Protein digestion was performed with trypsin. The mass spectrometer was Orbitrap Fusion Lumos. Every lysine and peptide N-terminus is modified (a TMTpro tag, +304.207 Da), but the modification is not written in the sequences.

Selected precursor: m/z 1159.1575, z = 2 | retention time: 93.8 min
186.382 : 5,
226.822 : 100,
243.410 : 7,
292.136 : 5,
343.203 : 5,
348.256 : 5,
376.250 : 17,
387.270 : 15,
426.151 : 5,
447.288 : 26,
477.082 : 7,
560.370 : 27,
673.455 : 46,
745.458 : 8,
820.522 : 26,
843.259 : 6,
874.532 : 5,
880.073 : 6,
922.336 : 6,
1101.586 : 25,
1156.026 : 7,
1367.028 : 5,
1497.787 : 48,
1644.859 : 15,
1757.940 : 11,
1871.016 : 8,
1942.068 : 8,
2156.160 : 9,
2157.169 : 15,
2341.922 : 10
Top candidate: AALLFPLADANVVSEDVLR (fairly confident)
Modifications: only the fixed ones | Monoisotopic mass: 2316.3014 Da | Explained intensity: 57% | Backbone bonds with an ion: 7 of 18 | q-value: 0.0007 | Neutral mass: 2316.300 Da | Residues whose order the peaks leave open: P6-D9, A10-D16, V17-R19
Peak assignments: a1 = 348.256; b1 = 376.250; y3 = 387.270; b2 = 447.288; b3 = 560.370; b4 = 673.455; b5 = 820.522; y10 = 1101.586; y14 = 1497.787; y15 = 1644.859; y16 = 1757.940; y17 = 1871.016; y18 = 1942.068